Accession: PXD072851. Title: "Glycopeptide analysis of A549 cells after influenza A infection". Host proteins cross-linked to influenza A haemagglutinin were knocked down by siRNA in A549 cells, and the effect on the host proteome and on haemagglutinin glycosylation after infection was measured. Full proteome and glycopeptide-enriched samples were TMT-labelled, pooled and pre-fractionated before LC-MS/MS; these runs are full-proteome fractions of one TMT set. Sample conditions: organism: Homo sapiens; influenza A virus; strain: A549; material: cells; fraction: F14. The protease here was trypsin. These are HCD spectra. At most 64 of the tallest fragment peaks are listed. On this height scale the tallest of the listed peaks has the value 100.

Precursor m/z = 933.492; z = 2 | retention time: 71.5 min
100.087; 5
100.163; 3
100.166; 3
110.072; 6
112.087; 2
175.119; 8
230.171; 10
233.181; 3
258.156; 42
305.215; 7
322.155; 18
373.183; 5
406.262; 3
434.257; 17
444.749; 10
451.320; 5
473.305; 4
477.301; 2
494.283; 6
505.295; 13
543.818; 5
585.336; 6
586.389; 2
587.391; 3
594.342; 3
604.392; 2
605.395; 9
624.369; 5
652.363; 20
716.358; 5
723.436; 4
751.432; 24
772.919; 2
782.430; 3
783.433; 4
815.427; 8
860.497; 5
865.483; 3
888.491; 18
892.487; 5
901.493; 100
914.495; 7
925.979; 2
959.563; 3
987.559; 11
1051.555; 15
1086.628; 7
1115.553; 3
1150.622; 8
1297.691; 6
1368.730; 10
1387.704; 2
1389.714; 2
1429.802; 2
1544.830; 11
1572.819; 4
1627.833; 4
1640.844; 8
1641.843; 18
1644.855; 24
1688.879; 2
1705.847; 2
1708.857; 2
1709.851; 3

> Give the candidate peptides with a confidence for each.
* (tmtpro)-EAFVHVVTLEDM(ox)R (prob. 99%)

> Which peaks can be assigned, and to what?
110.072 [imm(H)]; 112.087 [imm(R-NH3)]; 175.119 [y(1)+]; 258.156 [y(2)-CH4SO+]; 305.215 [whole tag]; 322.155 [y(2)+]; 373.183 [y(3)-CH4SO+]; 406.262 [a(1)+]; 434.257 [b(1)+]; 477.301 [a(2)+]; 494.283 [b(6)++]; 505.295 [b(2)+]; 543.818 [b(7)++]; 585.336 [b(8)-H2O++]; 594.342 [b(8)++]; 624.369 [a(3)+]; 652.363 [b(3)+]; 716.358 [y(6)-CH4SO+]; 723.436 [a(4)+]; 751.432 [b(4)+]; 772.919 [b(11)++]; 815.427 [y(7)-CH4SO+]; 860.497 [a(5)+]; 888.491 [b(5)+]; 901.493 [precursor-CH4SO++]; 914.495 [y(8)-CH4SO+]; 959.563 [a(6)+]; 987.559 [b(6)+]; 1051.555 [y(9)-CH4SO+]; 1086.628 [b(7)+]; 1115.553 [y(9)+]; 1150.622 [y(10)-CH4SO+]; 1297.691 [y(11)-CH4SO+]; 1368.730 [y(12)-CH4SO+]; 1429.802 [b(10)+]; 1544.830 [b(11)+]

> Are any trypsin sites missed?
Missed sites: 0.

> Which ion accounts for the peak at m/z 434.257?
The peak at m/z 434.257 is the ion b(1)+, which here means the first residue (E), charge 1+.